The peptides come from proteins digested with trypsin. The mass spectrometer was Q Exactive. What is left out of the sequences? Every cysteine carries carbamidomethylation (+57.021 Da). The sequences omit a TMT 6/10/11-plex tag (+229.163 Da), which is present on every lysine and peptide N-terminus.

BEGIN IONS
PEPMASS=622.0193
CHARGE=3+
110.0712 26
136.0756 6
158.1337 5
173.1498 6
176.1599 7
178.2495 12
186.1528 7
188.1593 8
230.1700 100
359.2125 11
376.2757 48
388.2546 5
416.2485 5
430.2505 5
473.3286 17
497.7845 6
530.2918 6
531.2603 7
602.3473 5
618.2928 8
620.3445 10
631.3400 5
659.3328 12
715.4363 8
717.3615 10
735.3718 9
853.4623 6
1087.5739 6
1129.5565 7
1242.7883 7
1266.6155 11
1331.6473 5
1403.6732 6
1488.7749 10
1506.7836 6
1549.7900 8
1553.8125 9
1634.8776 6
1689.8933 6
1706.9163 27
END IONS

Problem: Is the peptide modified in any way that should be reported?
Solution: No, none.

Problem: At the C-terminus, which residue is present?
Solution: K (lysine).

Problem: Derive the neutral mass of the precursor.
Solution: Multiplying (m/z − 1.00728) by 3 gives a neutral mass of 1863.036 Da.

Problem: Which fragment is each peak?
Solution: [(230.17, "whole tag"), (376.28, "y1"), (388.25, "a1"), (416.25, "b1"), (530.29, "b2"), (620.34, "y3"), (631.34, "a3"), (659.33, "b3"), (717.36, "y4-H2O"), (735.37, "y4"), (1488.77, "b8")]

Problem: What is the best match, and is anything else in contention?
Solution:
1. WNELKDEDK (99%)

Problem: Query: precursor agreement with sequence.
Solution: The theoretical m/z is 622.0188, which gives an error of +0.8 ppm.

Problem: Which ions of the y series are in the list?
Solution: y1, y3 and y4.

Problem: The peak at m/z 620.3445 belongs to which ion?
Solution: The signal at m/z 620.3445 is annotated y3: the last 3 residues (EDK), charge 1+.